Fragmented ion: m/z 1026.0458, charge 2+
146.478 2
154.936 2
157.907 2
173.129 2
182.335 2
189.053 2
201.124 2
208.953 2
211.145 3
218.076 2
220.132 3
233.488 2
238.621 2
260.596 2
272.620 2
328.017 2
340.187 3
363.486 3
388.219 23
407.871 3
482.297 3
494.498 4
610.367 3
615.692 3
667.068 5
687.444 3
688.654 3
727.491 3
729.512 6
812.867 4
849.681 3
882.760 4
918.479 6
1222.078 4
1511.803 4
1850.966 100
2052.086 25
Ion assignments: y4 (388.22), y14 (1511.80), y17 (1850.97), b2 (201.12), a2 (173.13), int(IP) (211.15), int(PLE) (340.19)
Candidates:
1) SIPLEGLVQSELM(ox)HLPSGK | 60%
2) other | 40%

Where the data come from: The sample is from Mus musculus. The sample: material: RNA pull-down eluate from differentiated neuronal cell lysate; extract: desthiobiotinylated RNA affinity purification. The protease used was trypsin. The instrument used was Q Exactive HF. Where isotope peaks gave a fragment's charge, it was converted to its singly charged m/z.